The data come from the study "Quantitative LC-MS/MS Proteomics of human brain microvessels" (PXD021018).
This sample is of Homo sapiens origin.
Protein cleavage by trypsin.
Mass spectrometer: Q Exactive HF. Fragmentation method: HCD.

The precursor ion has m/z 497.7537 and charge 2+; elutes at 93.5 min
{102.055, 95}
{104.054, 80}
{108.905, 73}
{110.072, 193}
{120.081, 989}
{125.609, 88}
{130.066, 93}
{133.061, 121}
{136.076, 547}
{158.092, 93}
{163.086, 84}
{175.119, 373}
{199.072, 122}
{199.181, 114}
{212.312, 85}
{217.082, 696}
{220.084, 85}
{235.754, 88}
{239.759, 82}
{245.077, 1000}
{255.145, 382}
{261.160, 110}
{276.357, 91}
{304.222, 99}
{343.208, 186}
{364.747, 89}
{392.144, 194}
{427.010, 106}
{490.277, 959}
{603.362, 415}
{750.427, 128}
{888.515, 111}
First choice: DEFIFAPR
Match probability: 0.99
Alternative assignments: none close
Share of listed intensity explained: 71%; Bonds covered: 5 of 7; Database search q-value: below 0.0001; From protein: Aspartyl aminopeptidase (DNPEP, Q9ULA0); Position in protein: 265-272; Species: Homo sapiens; Measured neutral mass: 993.493 Da; Termini: one end was not made by the enzyme
Marked peaks:
{102.055, 95} E immonium
{104.054, 80} ?
{108.905, 73} ?
{110.072, 193} ?
{120.081, 989} F immonium
{125.609, 88} ?
{130.066, 93} ?
{133.061, 121} ?
{136.076, 547} ?
{158.092, 93} y1-NH3
{163.086, 84} ?
{175.119, 373} y1
{199.072, 122} ?
{199.181, 114} ?
{212.312, 85} ?
{217.082, 696} a2
{220.084, 85} ?
{235.754, 88} ?
{239.759, 82} ?
{245.077, 1000} b2
{255.145, 382} y2-NH3
{261.160, 110} FI internal
{276.357, 91} ?
{304.222, 99} ?
{343.208, 186} y3
{364.747, 89} ?
{392.144, 194} b3
{427.010, 106} ?
{490.277, 959} y4
{603.362, 415} y5
{750.427, 128} y6
{888.515, 111} ?